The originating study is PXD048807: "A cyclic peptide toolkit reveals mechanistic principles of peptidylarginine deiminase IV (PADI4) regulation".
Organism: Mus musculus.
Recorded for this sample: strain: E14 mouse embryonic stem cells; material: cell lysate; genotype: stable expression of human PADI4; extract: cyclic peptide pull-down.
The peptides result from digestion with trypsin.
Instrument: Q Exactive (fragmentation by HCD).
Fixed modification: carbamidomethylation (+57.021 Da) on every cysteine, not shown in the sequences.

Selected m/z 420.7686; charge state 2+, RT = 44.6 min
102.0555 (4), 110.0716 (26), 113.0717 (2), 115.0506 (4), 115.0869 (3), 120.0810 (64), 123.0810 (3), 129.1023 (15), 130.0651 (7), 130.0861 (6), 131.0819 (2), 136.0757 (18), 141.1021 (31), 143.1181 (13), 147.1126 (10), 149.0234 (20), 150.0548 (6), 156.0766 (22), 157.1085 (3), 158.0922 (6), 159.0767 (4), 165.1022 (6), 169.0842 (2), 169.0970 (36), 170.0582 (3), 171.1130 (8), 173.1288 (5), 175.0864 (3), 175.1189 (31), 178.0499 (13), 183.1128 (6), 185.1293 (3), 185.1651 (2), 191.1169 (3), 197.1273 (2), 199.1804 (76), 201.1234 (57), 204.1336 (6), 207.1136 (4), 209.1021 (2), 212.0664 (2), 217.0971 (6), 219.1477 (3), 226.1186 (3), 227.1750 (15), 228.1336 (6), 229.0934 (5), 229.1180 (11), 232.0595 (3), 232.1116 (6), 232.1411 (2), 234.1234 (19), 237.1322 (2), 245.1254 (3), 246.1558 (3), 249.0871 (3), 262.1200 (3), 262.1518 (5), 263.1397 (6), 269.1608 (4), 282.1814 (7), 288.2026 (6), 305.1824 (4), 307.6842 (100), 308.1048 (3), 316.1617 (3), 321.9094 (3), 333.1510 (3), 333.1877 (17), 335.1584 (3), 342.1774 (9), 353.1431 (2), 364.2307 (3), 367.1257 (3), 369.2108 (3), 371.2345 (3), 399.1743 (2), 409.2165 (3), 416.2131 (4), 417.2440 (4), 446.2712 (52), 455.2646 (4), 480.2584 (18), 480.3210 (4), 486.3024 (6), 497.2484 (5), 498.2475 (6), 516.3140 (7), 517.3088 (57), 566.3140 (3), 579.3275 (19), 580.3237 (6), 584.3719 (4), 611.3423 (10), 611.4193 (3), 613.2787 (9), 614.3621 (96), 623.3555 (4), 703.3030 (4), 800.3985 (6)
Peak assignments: y6++ at 307.6842; y6 at 614.3621; a2 at 199.1804; y5 at 517.3088; y4 at 446.2712; y1 at 175.1189; y3 at 333.1877; b2 at 227.1750; int(LPA) at 282.1814; y1-NH3 at 158.0922; y3-NH3 at 316.1617; y2 at 246.1558; y1-H2O at 157.1085; int(PALS) at 369.2108
Proposed sequence: LLPALSAR
Assignment confidence: confident
Modified residues: none | Formula: C38H69N11O10 | Monoisotopic mass: 839.5229 Da | Mass error: -0.3 ppm | Matched intensity: 41% | Protein: Dynein axonemal assembly factor 5 (Dnaaf5, B9EJR8) | Taxon: Mus musculus | Neutral mass: 839.523 Da | Residues the ladder does not order: none